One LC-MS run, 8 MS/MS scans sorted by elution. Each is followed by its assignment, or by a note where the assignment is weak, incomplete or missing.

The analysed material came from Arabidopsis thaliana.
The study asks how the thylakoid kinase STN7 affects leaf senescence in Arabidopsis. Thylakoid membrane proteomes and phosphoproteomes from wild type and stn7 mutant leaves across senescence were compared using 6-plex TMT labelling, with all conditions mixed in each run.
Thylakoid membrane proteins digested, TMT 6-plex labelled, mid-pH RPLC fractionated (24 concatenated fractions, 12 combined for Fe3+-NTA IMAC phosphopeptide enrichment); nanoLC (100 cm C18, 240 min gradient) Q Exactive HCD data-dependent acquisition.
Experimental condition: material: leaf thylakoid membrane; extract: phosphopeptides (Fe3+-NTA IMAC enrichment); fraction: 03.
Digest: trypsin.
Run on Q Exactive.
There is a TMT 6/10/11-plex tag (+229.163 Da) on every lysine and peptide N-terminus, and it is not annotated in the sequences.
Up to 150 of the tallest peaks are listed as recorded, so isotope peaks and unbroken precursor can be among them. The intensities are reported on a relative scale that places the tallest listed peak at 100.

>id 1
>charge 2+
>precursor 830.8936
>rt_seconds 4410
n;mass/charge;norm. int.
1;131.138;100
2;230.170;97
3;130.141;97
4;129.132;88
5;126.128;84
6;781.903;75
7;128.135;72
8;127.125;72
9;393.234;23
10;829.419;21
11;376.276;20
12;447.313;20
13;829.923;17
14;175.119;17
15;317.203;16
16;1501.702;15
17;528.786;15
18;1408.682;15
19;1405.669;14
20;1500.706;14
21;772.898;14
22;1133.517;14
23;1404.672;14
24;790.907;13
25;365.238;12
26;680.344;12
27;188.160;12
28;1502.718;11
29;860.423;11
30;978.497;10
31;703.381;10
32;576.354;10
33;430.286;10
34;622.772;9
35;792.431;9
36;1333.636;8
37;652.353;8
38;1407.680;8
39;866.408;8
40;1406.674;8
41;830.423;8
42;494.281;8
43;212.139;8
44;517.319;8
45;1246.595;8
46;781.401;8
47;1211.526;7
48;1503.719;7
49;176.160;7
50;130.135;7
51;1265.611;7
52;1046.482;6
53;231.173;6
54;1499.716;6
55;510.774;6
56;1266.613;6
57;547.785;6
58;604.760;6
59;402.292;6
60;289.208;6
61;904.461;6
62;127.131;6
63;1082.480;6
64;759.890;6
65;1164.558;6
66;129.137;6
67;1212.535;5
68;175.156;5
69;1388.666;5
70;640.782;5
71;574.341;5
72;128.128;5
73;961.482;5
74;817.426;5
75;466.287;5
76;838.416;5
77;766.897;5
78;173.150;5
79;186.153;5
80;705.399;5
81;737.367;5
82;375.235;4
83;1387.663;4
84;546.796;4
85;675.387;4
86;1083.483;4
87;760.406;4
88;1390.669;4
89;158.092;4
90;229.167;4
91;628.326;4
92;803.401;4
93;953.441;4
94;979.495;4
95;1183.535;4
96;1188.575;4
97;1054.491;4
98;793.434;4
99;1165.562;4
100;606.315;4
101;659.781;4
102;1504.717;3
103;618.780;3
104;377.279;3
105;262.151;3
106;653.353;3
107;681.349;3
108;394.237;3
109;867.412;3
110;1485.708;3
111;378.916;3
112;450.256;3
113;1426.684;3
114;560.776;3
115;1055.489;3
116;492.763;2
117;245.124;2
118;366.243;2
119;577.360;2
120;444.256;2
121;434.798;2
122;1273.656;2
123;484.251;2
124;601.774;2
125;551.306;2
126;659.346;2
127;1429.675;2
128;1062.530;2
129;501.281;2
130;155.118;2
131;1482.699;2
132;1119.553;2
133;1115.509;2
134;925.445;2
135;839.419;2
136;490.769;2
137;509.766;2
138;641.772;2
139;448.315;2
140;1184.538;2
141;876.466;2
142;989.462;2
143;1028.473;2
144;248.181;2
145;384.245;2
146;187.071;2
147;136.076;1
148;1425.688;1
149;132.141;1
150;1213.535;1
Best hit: SLSGEGGSGTGS[Phospho]LSR 99%
Calculated monoisotopic mass: 1659.7668 Da
Backbone bonds with an ion: 14 of 14
Neutral mass: 1659.773 Da
Peak identities:
131.138	reporter
230.170	whole tag
130.141	reporter
129.132	reporter
126.128	reporter
781.903	prec-H3PO4 2+
128.135	reporter
127.125	reporter
175.119	y1
317.203	b1
1133.517	y13-H3PO4
860.423	y10-H3PO4
703.381	b5
430.286	b2
517.319	b3
1246.595	y14-H3PO4
130.135	reporter
1046.482	y12-H3PO4
231.173	whole tag M+1
402.292	a2
289.208	a1
904.461	b8
127.131	reporter
129.137	reporter
574.341	b4
128.128	reporter
961.482	b9
817.426	b7
375.235	y3
675.387	a5
760.406	b6
158.092	y1-NH3
803.401	y9-H3PO4
1188.575	b12-H3PO4
262.151	y2
245.124	y2-NH3
444.256	y4-H3PO4
659.346	y7-H3PO4
1062.530	b10
501.281	y5-H3PO4
1119.553	b11
876.466	a8
989.462	y11-H3PO4
132.141	reporter M+1
Another precursor seems to contribute: YTGEGESEEAK [z=2] - y1 376.276, y2 447.313, b2 494.281, b3 551.306, y3 576.354, b4 680.344, y4 705.399, b5 737.367, y5 792.431, b6 866.408, b7 953.441, y7 978.497, b8 1082.480, y9 1164.558, b9 1211.526, y10 1265.611

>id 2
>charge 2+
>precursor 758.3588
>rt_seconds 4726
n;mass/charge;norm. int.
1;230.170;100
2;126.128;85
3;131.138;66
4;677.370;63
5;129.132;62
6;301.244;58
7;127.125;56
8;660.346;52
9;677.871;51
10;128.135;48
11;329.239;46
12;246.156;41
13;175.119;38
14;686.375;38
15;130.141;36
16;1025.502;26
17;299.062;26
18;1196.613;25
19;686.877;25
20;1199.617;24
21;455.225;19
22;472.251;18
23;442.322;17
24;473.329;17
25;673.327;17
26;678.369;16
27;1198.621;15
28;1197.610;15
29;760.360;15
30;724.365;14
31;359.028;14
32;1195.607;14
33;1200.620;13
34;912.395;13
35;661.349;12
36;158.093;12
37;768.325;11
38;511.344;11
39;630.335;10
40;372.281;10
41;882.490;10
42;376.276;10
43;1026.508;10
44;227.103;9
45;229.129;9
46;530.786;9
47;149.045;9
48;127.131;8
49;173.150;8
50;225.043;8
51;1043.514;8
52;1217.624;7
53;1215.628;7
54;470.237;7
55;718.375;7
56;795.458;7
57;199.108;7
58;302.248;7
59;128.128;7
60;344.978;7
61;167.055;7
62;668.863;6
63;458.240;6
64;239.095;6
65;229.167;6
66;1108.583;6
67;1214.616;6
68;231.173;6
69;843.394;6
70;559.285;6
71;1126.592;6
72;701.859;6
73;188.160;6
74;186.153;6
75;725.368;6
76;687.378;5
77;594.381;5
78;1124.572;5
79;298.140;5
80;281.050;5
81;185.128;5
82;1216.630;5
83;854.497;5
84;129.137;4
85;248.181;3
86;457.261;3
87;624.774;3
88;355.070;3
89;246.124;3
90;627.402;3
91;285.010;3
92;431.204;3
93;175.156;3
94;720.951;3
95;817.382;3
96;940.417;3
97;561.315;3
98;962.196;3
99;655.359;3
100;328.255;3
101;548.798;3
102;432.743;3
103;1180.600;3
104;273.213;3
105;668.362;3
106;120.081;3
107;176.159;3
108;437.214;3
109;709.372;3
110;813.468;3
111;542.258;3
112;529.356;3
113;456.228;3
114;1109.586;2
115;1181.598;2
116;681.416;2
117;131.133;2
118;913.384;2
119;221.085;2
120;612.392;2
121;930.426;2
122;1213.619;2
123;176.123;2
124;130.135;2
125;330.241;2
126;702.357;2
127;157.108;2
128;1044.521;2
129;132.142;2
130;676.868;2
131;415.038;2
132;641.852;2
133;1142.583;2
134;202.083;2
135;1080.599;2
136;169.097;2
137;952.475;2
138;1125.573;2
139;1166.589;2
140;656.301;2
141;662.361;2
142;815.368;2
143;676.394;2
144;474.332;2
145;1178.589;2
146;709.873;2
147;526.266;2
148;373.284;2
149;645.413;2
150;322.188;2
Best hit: VLS[Phospho]M[Oxidation]SNSPEAR 95%
Calculated monoisotopic mass: 1514.7003 Da
Backbone bonds with an ion: 8 of 10
Neutral mass: 1514.703 Da
Peak identities:
230.170	whole tag
126.128	reporter
131.138	reporter
129.132	reporter
301.244	a1
127.125	reporter
128.135	reporter
329.239	b1
246.156	y2
175.119	y1
130.141	reporter
455.225	y4-NH3
472.251	y4
442.322	b2
673.327	y6
760.360	y7
158.093	y1-NH3
511.344	b3-H3PO4
229.129	y2-NH3
127.131	reporter
302.248	a1 M+1
128.128	reporter
231.173	whole tag M+1
843.394	b5
559.285	y5
298.140	int. PEA
129.137	reporter
709.372	prec-H3PO4 2+
542.258	y5-NH3
456.228	y4-NH3 M+1
131.133	reporter
176.123	y1 M+1
130.135	reporter
330.241	b1 M+1
157.108	y1-H2O
132.142	reporter M+1
656.301	y6-NH3
709.873	prec-H3PO4 2+ M+1

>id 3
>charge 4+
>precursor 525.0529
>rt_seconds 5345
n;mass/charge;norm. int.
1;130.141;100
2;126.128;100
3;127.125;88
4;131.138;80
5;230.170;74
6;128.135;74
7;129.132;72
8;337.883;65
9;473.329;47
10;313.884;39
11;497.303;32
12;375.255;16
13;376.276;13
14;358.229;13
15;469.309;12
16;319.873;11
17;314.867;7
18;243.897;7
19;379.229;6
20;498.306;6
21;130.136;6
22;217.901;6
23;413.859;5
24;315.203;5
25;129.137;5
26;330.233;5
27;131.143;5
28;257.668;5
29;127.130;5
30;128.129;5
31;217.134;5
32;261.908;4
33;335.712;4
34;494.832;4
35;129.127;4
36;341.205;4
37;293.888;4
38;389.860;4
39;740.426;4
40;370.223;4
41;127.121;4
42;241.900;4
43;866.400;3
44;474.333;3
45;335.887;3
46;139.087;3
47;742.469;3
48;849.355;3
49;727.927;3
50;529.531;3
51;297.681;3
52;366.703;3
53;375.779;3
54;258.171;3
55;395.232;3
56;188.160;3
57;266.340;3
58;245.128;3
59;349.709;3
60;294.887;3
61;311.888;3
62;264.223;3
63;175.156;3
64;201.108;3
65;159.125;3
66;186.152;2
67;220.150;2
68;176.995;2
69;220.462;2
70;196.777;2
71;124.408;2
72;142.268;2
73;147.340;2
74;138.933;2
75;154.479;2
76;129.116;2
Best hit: QRPSS[Phospho]PFASKPK 85%; or QRPS[Phospho]SPFASKPK 10%
Calculated monoisotopic mass: 2096.1752 Da
Backbone bonds with an ion: 6 of 11
Neutral mass: 2096.182 Da
Peak identities, taking the likeliest candidate:
130.141	reporter
126.128	reporter
127.125	reporter
131.138	reporter
230.170	whole tag
128.135	reporter
129.132	reporter
473.329	y2
497.303	b2-NH3
376.276	y1
358.229	b1
498.306	b2-NH3 M+1
130.136	reporter
129.137	reporter
330.233	a1
131.143	reporter
257.668	b2 2+
127.130	reporter
128.129	reporter
494.832	y5 2+
129.127	reporter
127.121	reporter
474.333	y2 M+1
297.681	b3-NH3 2+
258.171	b2 2+ M+1
349.709	b4 2+

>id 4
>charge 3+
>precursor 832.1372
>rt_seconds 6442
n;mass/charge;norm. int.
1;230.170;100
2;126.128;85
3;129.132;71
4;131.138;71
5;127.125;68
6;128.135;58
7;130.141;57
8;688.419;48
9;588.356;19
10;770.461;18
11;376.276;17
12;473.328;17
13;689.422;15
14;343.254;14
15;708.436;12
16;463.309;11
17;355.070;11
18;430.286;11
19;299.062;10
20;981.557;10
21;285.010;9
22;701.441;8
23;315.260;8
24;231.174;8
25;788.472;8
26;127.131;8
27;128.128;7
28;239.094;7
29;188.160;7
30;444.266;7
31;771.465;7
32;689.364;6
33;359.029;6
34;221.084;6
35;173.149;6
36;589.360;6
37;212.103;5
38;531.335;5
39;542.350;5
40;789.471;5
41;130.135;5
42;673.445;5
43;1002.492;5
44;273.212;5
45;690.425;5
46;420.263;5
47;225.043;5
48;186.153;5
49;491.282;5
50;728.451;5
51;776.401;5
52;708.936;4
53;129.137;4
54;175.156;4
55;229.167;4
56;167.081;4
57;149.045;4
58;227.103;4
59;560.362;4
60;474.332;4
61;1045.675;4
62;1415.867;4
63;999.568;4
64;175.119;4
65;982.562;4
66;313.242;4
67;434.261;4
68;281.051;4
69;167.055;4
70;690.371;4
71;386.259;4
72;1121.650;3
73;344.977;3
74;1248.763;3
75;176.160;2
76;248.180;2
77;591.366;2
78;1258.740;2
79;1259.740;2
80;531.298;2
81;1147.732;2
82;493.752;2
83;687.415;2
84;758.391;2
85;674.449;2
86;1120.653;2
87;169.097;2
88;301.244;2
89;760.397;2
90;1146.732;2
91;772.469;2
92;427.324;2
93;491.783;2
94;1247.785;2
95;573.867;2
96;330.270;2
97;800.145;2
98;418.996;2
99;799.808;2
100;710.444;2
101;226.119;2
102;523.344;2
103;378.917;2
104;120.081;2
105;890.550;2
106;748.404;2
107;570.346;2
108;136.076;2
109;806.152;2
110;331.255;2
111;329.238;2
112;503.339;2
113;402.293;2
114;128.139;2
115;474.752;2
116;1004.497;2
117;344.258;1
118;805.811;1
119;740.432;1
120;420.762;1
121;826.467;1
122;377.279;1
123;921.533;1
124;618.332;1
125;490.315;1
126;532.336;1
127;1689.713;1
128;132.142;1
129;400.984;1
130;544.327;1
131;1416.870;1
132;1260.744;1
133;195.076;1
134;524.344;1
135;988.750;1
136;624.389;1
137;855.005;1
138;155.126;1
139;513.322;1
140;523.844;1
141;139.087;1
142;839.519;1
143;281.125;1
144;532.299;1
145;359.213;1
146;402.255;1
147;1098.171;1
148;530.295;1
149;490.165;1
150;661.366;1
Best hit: LSTGLS[Phospho]PNPATTKPQSK 99%
Calculated monoisotopic mass: 2493.3812 Da
Backbone bonds with an ion: 13 of 16
Neutral mass: 2493.390 Da
Peak identities:
230.170	whole tag
126.128	reporter
129.132	reporter
131.138	reporter
127.125	reporter
128.135	reporter
130.141	reporter
688.419	y4
588.356	b4
770.461	b6-H3PO4
376.276	y1
689.422	y4 M+1
343.254	b1
708.436	y9 2+
463.309	y2
430.286	b2
981.557	b8-H3PO4
701.441	b5
315.260	a1
231.174	whole tag M+1
127.131	reporter
128.128	reporter
771.465	b6-H3PO4 M+1
589.360	b4 M+1
531.335	b3
130.135	reporter
673.445	a5
690.425	y4 M+2
728.451	int. PATTK
708.936	y9 2+ M+1
129.137	reporter
560.362	a4
1045.675	y5
1415.867	y9
982.562	b8-H3PO4 M+1
591.366	y3
1147.732	y6 M+1
674.449	a5 M+1
1146.732	y6
772.469	b6-H3PO4 M+2
1247.785	y7
573.867	y6 2+
523.344	y5 2+
570.346	b4-H2O
503.339	a3
402.293	a2
128.139	reporter
344.258	b1 M+1
826.467	prec-NH3 3+
377.279	y1 M+1
532.336	b3 M+1
132.142	reporter M+1
1416.870	y9 M+1
524.344	y5 2+ M+2
624.389	y7 2+
855.005	b13-H3PO4 2+
513.322	b3-H2O
523.844	y5 2+ M+1

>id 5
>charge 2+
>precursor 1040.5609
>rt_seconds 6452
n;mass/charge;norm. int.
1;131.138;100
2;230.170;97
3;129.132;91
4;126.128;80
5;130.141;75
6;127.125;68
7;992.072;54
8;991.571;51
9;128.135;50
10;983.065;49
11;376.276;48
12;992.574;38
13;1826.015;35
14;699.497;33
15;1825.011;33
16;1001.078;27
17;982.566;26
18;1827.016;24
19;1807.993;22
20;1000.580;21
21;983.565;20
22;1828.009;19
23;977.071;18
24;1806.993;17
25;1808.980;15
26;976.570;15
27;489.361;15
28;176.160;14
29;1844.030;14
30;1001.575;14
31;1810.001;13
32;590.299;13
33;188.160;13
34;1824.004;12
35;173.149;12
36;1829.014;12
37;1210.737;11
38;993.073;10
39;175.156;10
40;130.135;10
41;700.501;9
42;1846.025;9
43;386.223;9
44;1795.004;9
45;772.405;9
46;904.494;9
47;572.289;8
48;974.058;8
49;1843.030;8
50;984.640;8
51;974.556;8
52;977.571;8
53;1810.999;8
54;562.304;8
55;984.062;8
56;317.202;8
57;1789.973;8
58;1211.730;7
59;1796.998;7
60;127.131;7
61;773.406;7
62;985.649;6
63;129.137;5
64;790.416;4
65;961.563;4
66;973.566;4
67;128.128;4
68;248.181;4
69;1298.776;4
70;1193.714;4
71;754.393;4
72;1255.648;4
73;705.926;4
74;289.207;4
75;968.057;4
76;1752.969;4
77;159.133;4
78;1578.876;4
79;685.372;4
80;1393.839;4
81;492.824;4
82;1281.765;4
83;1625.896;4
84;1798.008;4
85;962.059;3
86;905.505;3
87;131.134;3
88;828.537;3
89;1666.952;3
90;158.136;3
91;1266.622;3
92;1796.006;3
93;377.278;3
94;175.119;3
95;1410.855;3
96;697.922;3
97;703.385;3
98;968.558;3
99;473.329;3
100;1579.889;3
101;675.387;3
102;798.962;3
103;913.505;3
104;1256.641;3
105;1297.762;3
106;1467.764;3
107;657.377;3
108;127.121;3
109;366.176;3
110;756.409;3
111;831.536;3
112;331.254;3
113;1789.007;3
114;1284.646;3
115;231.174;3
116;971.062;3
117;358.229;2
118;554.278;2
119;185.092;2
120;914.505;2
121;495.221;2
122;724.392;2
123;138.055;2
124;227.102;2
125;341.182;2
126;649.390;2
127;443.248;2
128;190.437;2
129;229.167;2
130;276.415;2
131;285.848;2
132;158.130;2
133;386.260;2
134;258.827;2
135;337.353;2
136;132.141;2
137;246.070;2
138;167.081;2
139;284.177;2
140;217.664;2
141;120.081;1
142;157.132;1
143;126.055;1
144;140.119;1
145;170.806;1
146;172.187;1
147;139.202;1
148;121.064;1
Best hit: SS[Phospho]GEISPEREPLIK 95%
Calculated monoisotopic mass: 2079.1019 Da
Backbone bonds with an ion: 10 of 13
Neutral mass: 2079.107 Da
Peak identities:
131.138	reporter
230.170	whole tag
129.132	reporter
126.128	reporter
130.141	reporter
127.125	reporter
992.072	prec-H3PO4 2+ M+1
991.571	prec-H3PO4 2+
128.135	reporter
376.276	y1
992.574	prec-H3PO4 2+ M+2
699.497	y4
489.361	y2
1210.737	y8
993.073	prec-H3PO4 2+ M+3
130.135	reporter
700.501	y4 M+1
386.223	b2-H3PO4
772.405	b6-H3PO4
572.289	b4-H3PO4
984.640	y6
317.202	b1
1211.730	y8 M+1
127.131	reporter
773.406	b6-H3PO4 M+1
985.649	y6 M+1
129.137	reporter
128.128	reporter
1298.776	y9 M+1
1193.714	y8-NH3
705.926	y10 2+
289.207	a1
685.372	b5-H3PO4
131.134	reporter
828.537	y5
377.278	y1 M+1
1410.855	y10
798.962	y12 2+
1297.762	y9
127.121	reporter
231.174	whole tag M+1
649.390	y9 2+
443.248	b3-H3PO4
132.141	reporter M+1

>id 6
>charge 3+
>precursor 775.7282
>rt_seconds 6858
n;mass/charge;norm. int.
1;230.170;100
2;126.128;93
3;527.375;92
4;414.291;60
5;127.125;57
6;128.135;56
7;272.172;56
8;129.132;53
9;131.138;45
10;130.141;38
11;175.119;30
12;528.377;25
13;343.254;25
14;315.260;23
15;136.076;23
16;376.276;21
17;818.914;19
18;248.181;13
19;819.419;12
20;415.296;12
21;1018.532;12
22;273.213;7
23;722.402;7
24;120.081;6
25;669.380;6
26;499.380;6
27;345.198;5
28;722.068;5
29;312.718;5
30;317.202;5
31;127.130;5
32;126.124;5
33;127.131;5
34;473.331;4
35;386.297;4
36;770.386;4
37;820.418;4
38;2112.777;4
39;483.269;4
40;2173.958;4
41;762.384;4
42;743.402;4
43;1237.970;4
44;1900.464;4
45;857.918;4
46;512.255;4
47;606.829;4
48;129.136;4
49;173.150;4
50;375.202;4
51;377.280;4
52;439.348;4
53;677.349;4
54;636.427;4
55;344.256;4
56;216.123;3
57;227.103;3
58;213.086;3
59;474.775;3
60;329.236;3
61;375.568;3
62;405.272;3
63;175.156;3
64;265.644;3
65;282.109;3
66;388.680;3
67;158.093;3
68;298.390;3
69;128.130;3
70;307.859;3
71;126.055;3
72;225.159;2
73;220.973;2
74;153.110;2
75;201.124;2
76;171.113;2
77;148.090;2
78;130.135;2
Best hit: IALPPPTYATQSM[Oxidation]RNS[Phospho]PR 75%; or IALPPPTYATQS[Phospho]M[Oxidation]RNSPR 5%
Neutral mass: 2324.163 Da
Peak identities, taking the likeliest candidate:
230.170	whole tag
126.128	reporter
527.375	b3
414.291	b2
127.125	reporter
128.135	reporter
272.172	y2
129.132	reporter
131.138	reporter
130.141	reporter
175.119	y1
528.377	b3 M+1
343.254	b1
315.260	a1
136.076	imm. Y
415.296	b2 M+1
499.380	a3
127.130	reporter
126.124	reporter
127.131	reporter
386.297	a2
129.136	reporter
344.256	b1 M+1
158.093	y1-NH3
128.130	reporter
130.135	reporter

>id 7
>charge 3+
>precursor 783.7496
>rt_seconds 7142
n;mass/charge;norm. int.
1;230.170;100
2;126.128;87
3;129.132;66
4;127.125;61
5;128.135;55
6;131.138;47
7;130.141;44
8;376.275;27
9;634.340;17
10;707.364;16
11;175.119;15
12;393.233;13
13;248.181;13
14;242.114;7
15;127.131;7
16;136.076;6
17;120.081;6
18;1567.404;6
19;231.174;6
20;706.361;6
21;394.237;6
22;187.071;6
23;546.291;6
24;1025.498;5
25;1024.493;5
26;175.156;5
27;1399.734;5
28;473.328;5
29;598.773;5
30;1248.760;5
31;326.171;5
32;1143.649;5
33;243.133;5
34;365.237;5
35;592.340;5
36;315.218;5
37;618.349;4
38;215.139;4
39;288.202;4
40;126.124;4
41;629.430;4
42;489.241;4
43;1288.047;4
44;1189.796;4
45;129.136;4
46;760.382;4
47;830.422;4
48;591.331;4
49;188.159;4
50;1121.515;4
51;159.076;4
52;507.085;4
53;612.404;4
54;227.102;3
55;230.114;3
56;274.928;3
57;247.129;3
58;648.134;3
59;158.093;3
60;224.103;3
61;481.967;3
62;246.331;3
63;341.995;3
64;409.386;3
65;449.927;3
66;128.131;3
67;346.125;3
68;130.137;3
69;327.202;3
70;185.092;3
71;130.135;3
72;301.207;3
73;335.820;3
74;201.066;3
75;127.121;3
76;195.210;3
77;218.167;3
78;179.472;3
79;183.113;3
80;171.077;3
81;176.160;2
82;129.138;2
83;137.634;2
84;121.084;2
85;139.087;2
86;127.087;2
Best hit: YPSGIS[Phospho]TVPFTSSSPRK 40%; or YPSGIST[Phospho]VPFTSSSPRK 30%; or YPSGISTVPFTSSS[Phospho]PRK 10%
Neutral mass: 2348.227 Da
Peak identities, taking the likeliest candidate:
230.170	whole tag
126.128	reporter
129.132	reporter
127.125	reporter
128.135	reporter
131.138	reporter
130.141	reporter
376.275	y1
634.340	b4
393.233	b1
242.114	int. PSG
127.131	reporter
136.076	imm. Y
120.081	imm. F
231.174	whole tag M+1
394.237	b1 M+1
365.237	a1
315.218	y3 2+
618.349	y9 2+
126.124	reporter
629.430	y3
129.136	reporter
612.404	y3-NH3
224.103	int. PSG-H2O
128.131	reporter
130.137	reporter
130.135	reporter
127.121	reporter
129.138	reporter

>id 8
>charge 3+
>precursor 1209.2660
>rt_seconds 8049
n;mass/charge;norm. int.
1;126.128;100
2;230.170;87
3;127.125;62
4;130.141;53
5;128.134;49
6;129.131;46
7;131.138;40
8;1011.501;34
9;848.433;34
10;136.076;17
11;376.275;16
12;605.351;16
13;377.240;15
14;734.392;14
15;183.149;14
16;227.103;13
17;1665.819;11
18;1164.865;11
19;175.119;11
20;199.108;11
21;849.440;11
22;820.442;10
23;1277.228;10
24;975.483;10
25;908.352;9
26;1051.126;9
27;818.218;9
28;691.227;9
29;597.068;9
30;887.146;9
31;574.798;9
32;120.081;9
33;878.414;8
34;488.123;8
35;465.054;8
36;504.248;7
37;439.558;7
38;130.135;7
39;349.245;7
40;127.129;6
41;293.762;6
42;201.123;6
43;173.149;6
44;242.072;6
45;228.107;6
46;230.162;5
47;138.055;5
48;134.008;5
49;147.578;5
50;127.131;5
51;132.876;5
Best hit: FVEENYPLPEQPEPLSEDDS[Phospho]VKELQR 40%; or FVEENYPLPEQPEPLS[Phospho]EDDSVKELQR 20%
Neutral mass: 3624.776 Da
Peak identities, taking the likeliest candidate:
126.128	reporter
230.170	whole tag
127.125	reporter
130.141	reporter
128.134	reporter
129.131	reporter
131.138	reporter
1011.501	b6
848.433	b5
136.076	imm. Y
605.351	b3
377.240	b1
734.392	b4
175.119	y1
849.440	b5 M+1
820.442	a5
120.081	imm. F
130.135	reporter
349.245	a1
127.129	reporter
127.131	reporter